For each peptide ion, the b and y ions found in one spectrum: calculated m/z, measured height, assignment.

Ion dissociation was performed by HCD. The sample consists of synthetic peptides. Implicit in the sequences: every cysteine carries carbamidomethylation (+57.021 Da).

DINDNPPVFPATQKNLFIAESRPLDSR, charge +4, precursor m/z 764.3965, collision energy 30
828.45 -- 100 [y22+++]
262.15 -- 45 [y2+]
1022.05 -- 32 [y18++]
796.10 -- 19 [y21+++]
681.70 -- 12 [y18+++]
229.12 -- 11 [b2+]
730.73 -- 11 [y19+++]
1095.59 -- 8 [y19++]
1193.65 -- 8 [y21++]
458.19 -- 7 [b4+]
343.16 -- 5 [b3+]
572.23 -- 5 [b5+]
759.41 -- 5 [y13++]
415.73 -- 4 [y7++]
823.45 -- 4 [y14++]
973.53 -- 3 [y17++]
1145.12 -- 3 [y20++]
645.84 -- 1 [y11++]
702.39 -- 1 [y12++]
763.75 -- 1 [y20+++]
855.77 -- 1 [b23+++]
938.01 -- 1 [y16++]

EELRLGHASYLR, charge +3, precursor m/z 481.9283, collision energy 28
609.34 -- 100 [y5+]
538.30 -- 84 [y4+]
593.35 -- 55 [y10++]
418.22 -- 52 [b7++]
698.38 -- 27 [b6+]
657.87 -- 24 [y11++]
373.70 -- 23 [y6++]
453.74 -- 20 [b8++]
451.27 -- 18 [y3+]
536.80 -- 10 [y9++]
528.28 -- 9 [b4+]
175.12 -- 8 [y1+]
259.09 -- 7 [b2+]
402.21 -- 7 [y7++]
458.75 -- 7 [y8++]
497.26 -- 7 [b9++]
835.44 -- 6 [b7+]
288.20 -- 4 [y2+]
746.39 -- 3 [y6+]
803.42 -- 3 [y7+]
578.79 -- 2 [b10++]
635.33 -- 2 [b11++]
641.36 -- 2 [b5+]
305.17 -- 1 [y5++]
349.70 -- 1 [b6++]

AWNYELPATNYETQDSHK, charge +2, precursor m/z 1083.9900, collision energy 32
1390.62 -- 100 [y12+]
372.17 -- 19 [b3+]
258.12 -- 16 [b2+]
1503.71 -- 15 [y13+]
715.34 -- 12 [y6+]
664.27 -- 9 [b5+]
1222.53 -- 9 [y10+]
695.82 -- 8 [y12++]
535.23 -- 7 [b4+]
1121.49 -- 7 [y9+]
777.36 -- 6 [b6+]
1007.44 -- 6 [y8+]
1293.57 -- 6 [y11+]
1632.75 -- 6 [y14+]
371.20 -- 5 [y3+]
844.38 -- 5 [y7+]
614.29 -- 4 [y5+]
486.23 -- 3 [y4+]
752.36 -- 3 [y13++]
1795.81 -- 3 [y15+]
284.17 -- 2 [y2+]

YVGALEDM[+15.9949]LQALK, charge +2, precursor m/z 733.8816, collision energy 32
320.16 -- 100 [b3+]
263.14 -- 80 [b2+]
1204.62 -- 61 [y11+]
963.48 -- 44 [y8+]
331.23 -- 31 [y3+]
834.44 -- 31 [y7+]
1076.57 -- 28 [y9+]
391.20 -- 25 [b4+]
147.11 -- 23 [y1+]
459.29 -- 23 [y4+]
260.20 -- 16 [y2+]
572.38 -- 15 [y5+]
719.41 -- 14 [y6+]
538.79 -- 8 [y9++]
1147.60 -- 7 [y10+]
504.28 -- 3 [b5+]
1303.69 -- 3 [y12+]
652.35 -- 2 [y12++]
574.30 -- 1 [y10++]
748.35 -- 1 [b7+]
895.39 -- 1 [b8+]

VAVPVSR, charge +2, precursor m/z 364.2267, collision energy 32
458.27 -- 100 [y4+]
171.11 -- 50 [b2+]
229.64 -- 27 [y4++]
557.34 -- 20 [y5+]
628.38 -- 18 [y6+]
175.12 -- 12 [y1+]
361.22 -- 11 [y3+]
262.15 -- 8 [y2+]

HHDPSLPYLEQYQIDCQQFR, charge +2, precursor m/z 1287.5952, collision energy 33
275.13 -- 100 [b2+]
390.15 -- 81 [b3+]
738.34 -- 47 [y5+]
687.32 -- 31 [b6+]
1219.07 -- 22 [y19++]
853.36 -- 14 [y6+]
659.31 -- 12 [b11++]
1093.02 -- 12 [y17++]
1887.87 -- 11 [y14+]
1094.50 -- 10 [y8+]
1257.57 -- 10 [y9+]
1385.63 -- 10 [y10+]
966.45 -- 9 [y7+]
175.12 -- 8 [y1+]
322.19 -- 3 [y2+]
450.25 -- 3 [y3+]
1189.56 -- 3 [b10+]
574.24 -- 2 [b5+]

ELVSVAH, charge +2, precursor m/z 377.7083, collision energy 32
156.08 -- 100 [y1+]
227.11 -- 67 [y2+]
413.21 -- 56 [y4+]
512.28 -- 17 [y5+]
326.18 -- 12 [y3+]
243.13 -- 7 [b2+]
256.64 -- 2 [y5++]

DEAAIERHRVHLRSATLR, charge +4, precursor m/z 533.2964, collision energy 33
245.08 -- 100 [b2+]
501.30 -- 100 [y12+++]
629.37 -- 100 [y16+++]
175.12 -- 67 [y1+]
605.69 -- 67 [y15+++]
316.11 -- 33 [b3+]

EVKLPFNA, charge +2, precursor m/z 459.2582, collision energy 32
204.10 -- 100 [y2+]
448.22 -- 84 [y4+]
470.30 -- 64 [b4+]
229.12 -- 56 [b2+]
357.21 -- 28 [b3+]
714.42 -- 20 [b6+]

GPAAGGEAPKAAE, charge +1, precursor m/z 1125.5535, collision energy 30
515.28 -- 100 [y5+]
907.46 -- 41 [b11+]
611.28 -- 40 [b8+]
978.50 -- 30 [b12+]
586.32 -- 29 [y6+]
836.43 -- 13 [b10+]
540.24 -- 12 [b7+]
900.44 -- 11 [y10+]
772.38 -- 10 [y8+]
829.41 -- 9 [y9+]
297.16 -- 7 [b4+]
354.18 -- 5 [b5+]
411.20 -- 5 [b6+]
418.23 -- 5 [y4+]
1068.53 -- 5 [y12+]
226.12 -- 4 [b3+]

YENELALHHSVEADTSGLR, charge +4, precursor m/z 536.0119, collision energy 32
432.26 -- 100 [y4+]
345.22 -- 58 [y3+]
533.30 -- 54 [y5+]
648.33 -- 38 [y6+]
293.11 -- 33 [b2+]
175.12 -- 21 [y1+]
804.87 -- 21 [b14++]
647.31 -- 17 [b11++]
711.84 -- 17 [b12++]
719.37 -- 17 [y7+]
747.35 -- 17 [b13++]
848.41 -- 12 [y8+]
288.20 -- 8 [y2+]
586.29 -- 8 [y11++]
597.78 -- 8 [b10++]
746.88 -- 8 [y14++]
216.63 -- 4 [y4++]
407.16 -- 4 [b3+]
474.89 -- 4 [b12+++]
711.36 -- 4 [y13++]
803.42 -- 4 [y15++]
1034.51 -- 4 [y10+]

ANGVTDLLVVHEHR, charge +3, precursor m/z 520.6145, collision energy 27
609.83 -- 100 [y10++]
687.88 -- 45 [y12++]
559.31 -- 14 [y9++]
186.09 -- 12 [b2+]
501.80 -- 12 [y8++]
677.35 -- 12 [y5+]
578.28 -- 11 [y4+]
659.37 -- 9 [y11++]
776.42 -- 9 [y6+]
243.11 -- 8 [b3+]
312.18 -- 6 [y2+]
445.25 -- 6 [y7++]
388.71 -- 4 [y6++]
441.22 -- 4 [y3+]
744.90 -- 4 [y13++]
889.50 -- 4 [y7+]
175.12 -- 3 [y1+]
289.64 -- 2 [y4++]
339.18 -- 1 [y5++]

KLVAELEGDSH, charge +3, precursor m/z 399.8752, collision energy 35
156.08 -- 100 [y1+]
243.11 -- 54 [y2+]
415.16 -- 50 [y4+]
541.33 -- 42 [b5+]
412.29 -- 25 [b4+]
544.20 -- 22 [y5+]
341.25 -- 14 [b3+]
358.14 -- 11 [y3+]
654.42 -- 10 [b6+]
242.19 -- 5 [b2+]
657.28 -- 4 [y6+]

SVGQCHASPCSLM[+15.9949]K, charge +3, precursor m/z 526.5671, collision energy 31
696.30 -- 100 [y12++]
187.11 -- 14 [b2+]
751.35 -- 10 [y6+]
603.76 -- 9 [y10++]
838.38 -- 8 [y7+]
909.42 -- 6 [y8+]
294.15 -- 5 [y2+]
376.18 -- 4 [y6++]
523.74 -- 4 [y9++]
147.11 -- 3 [y1+]
1046.48 -- 3 [y9+]
494.26 -- 2 [y4+]
654.29 -- 2 [y5+]
745.83 -- 2 [y13++]
407.23 -- 1 [y3+]
667.79 -- 1 [y11++]
740.31 -- 1 [b7+]
827.35 -- 1 [b8+]